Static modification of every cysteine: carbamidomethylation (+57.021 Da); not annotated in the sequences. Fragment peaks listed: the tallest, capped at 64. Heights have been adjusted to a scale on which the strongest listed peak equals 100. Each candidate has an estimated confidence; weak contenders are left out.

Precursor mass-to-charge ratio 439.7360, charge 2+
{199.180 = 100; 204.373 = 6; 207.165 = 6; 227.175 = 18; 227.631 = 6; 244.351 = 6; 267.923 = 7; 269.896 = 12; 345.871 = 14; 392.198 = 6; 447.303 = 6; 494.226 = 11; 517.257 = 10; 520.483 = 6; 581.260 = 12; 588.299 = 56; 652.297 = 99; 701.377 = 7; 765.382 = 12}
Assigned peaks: {"y4": 494.23, "y5 +S": 581.26, "y6 +A": 652.30, "y7 +I": 765.38, "b2 +LI": 227.18, "y6-CH4SO": 588.30, "a2": 199.18}
Proposed sequence: LIASAM[Oxidation]EK (confident, 99%)
Calculated monoisotopic mass: 877.4579 Da
Precursor error: -0.5 ppm
Intensity explained: 77%
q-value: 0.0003
Source protein: Mitochondrial heat shock protein 60-like protein (CTHT_0006080, G0RYB3)
Location: 187-194
Protein's organism: Chaetomium thermophilum

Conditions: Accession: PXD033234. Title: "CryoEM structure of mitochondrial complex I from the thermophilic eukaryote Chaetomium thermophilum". Species of origin: Thermochaetoides thermophila. Purified complex I reduced with TCEP, alkylated with IAA, digested on S-Trap, C18 desalted; nanoLC on 50 cm C18 column, 45 min gradient, Orbitrap Fusion Lumos data-dependent HCD. The digest was prepared with trypsin. Recorded with HCD fragmentation (instrument: Orbitrap Fusion Lumos).